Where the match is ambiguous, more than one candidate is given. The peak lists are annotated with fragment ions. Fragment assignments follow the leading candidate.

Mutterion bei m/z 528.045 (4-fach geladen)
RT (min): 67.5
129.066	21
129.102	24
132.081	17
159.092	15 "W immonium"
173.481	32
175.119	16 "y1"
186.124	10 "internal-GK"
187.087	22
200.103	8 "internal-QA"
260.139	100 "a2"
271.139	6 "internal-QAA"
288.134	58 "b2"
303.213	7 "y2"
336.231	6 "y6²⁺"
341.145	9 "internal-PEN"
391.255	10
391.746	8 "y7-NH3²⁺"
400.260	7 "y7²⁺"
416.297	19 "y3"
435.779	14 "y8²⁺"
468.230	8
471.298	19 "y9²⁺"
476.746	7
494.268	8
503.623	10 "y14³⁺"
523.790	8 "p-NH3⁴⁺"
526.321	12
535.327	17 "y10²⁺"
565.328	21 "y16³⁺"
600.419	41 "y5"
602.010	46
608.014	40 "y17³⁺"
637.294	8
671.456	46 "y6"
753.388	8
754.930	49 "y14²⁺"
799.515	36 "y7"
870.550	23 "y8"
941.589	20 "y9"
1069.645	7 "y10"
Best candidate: TWQGKPENVQAAQAALLKR [99%]
PTMs: none; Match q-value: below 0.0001; Protein match: Fructose-bisphosphate aldolase 1, chloroplastic (ALDCHL, Q42690); Protein positions: 327-345; Measured neutral mass: 2108.151 Da; Residues whose order the peaks leave open: T1-W2, G4-K5, P6-V9, A15-L16

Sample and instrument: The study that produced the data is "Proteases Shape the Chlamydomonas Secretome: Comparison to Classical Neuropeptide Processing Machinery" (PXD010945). The sample originates from Chlamydomonas reinhardtii. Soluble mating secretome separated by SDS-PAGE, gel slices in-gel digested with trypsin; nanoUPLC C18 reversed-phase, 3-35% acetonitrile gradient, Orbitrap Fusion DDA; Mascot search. Recorded for this sample: material: soluble secretome of mating gametes; extract: SDS-PAGE gel slice, tryptic digest. Proteolytic enzyme: trypsin. Fragmentation was carried out by HCD, with Orbitrap Fusion as the instrument.